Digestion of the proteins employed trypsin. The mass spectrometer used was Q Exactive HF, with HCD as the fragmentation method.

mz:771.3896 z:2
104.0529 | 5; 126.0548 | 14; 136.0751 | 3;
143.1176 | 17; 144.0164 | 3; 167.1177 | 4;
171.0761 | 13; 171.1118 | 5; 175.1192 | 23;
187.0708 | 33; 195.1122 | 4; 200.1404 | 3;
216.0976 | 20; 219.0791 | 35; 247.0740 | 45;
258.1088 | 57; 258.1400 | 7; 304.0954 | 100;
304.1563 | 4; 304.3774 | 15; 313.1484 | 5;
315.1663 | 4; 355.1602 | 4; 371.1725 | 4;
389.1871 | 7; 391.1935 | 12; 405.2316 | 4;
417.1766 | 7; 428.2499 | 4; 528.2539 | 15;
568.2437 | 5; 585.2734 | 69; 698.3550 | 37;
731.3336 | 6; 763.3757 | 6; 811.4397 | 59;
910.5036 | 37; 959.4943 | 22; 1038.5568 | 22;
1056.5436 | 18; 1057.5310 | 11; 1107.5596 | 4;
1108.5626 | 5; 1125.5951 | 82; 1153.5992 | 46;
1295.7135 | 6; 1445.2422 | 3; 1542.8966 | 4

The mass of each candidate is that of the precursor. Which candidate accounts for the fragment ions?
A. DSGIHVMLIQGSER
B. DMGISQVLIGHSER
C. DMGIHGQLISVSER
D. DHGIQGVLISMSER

Candidate B.

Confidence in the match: secure
Fragment matches: 175.1192 y(1) +R, 304.1563 y(2) +E, 391.1935 y(3) +S, 528.2539 y(4) +H, 585.2734 y(5) +G, 698.3550 y(6) +I, 811.4397 y(7) +L, 910.5036 y(8) +V, 1038.5568 y(9) +Q, 1125.5951 y(10) +S, 1295.7135 y(12) +GI, 247.0740 b(2) +DM, 304.0954 b(3) +G, 417.1766 b(4) +I, 731.3336 b(7) +SQV, 568.2437 y(5)-NH3, 1108.5626 y(10)-NH3, 219.0791 a(2), 389.1871 a(4), 143.1176 int(GI-CO), 171.1118 int(GI), 216.0976 int(SQ), 315.1663 int(SQV), 428.2499 int(ISQV), 104.0529 M immonium